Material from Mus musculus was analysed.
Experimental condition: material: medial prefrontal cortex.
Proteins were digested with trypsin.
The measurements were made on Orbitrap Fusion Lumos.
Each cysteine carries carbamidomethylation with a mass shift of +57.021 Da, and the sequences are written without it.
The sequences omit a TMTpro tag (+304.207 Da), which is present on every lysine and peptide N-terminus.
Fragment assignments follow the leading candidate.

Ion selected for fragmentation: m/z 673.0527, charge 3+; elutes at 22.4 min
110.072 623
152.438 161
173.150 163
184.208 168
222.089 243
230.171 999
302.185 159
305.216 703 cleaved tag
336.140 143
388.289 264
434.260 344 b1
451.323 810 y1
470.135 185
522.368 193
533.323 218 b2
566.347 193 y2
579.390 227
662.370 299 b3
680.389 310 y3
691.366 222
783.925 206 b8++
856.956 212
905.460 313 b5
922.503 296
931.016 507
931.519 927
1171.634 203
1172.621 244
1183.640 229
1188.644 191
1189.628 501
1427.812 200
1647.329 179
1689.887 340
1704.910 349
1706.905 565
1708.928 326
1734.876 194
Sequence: EVENEKNDK
Estimated confidence: high, 99%
Runners-up: n/a
Modifications: only the fixed ones
Chemical formula: C68[13C]21H148N16[15N]6O29
Calculated mass: 2016.1309 Da
Bonds covered: 7 of 8
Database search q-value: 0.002
Observed mass: 2016.136 Da
Order not fixed by the main ion series: N4-E5